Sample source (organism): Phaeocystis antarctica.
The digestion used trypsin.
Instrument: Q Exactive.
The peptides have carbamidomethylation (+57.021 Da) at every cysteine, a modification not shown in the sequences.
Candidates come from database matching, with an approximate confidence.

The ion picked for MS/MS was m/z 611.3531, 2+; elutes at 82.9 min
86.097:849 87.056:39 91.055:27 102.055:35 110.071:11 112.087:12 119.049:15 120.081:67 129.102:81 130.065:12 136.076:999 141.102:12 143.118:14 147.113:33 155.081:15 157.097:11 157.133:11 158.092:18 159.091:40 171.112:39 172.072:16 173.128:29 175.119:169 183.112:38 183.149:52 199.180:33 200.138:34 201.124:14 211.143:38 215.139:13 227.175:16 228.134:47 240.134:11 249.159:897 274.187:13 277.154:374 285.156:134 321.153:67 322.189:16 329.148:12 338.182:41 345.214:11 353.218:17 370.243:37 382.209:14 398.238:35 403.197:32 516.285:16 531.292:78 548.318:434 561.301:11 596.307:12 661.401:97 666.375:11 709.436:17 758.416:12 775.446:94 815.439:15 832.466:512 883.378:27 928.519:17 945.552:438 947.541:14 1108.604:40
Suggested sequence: LYLGNLPIYR (near certain, 99%)
PTMs: none | Calculated monoisotopic mass: 1220.6917 Da | Precursor mass error: -0.1 ppm | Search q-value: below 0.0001 | Neutral mass: 1220.692 Da | Order not fixed by the main ion series: P7-I8
Peak annotations:
86.097 849 imm L/I
87.056 39 imm N
91.055 27 n/a
102.055 35 n/a
110.071 11 n/a
112.087 12 imm R-NH3
119.049 15 n/a
120.081 67 n/a
129.102 81 n/a
130.065 12 n/a
136.076 999 imm Y
141.102 12 n/a
143.118 14 internal LG-CO
147.113 33 n/a
155.081 15 n/a
157.097 11 n/a
157.133 11 n/a
158.092 18 y1-NH3
159.091 40 n/a
171.112 39 internal LG
172.072 16 internal GN
173.128 29 n/a
175.119 169 y1
183.112 38 n/a
183.149 52 internal LP-CO
199.180 33 n/a
200.138 34 internal NL-CO
201.124 14 n/a
211.143 38 internal LP
215.139 13 n/a
227.175 16 n/a
228.134 47 internal NL
240.134 11 n/a
249.159 897 a2
274.187 13 n/a
277.154 374 b2
285.156 134 internal LGN
321.153 67 y2-NH3
322.189 16 n/a
329.148 12 n/a
338.182 41 y2
345.214 11 n/a
353.218 17 n/a
370.243 37 n/a
382.209 14 internal GNLP
398.238 35 internal LGNL
403.197 32 n/a
516.285 16 n/a
531.292 78 y4-NH3
548.318 434 y4
561.301 11 b5
596.307 12 n/a
661.401 97 y5
666.375 11 n/a
709.436 17 n/a
758.416 12 y6-NH3
775.446 94 y6
815.439 15 y7-NH3
832.466 512 y7
883.378 27 n/a
928.519 17 y8-NH3
945.552 438 y8
947.541 14 n/a
1108.604 40 y9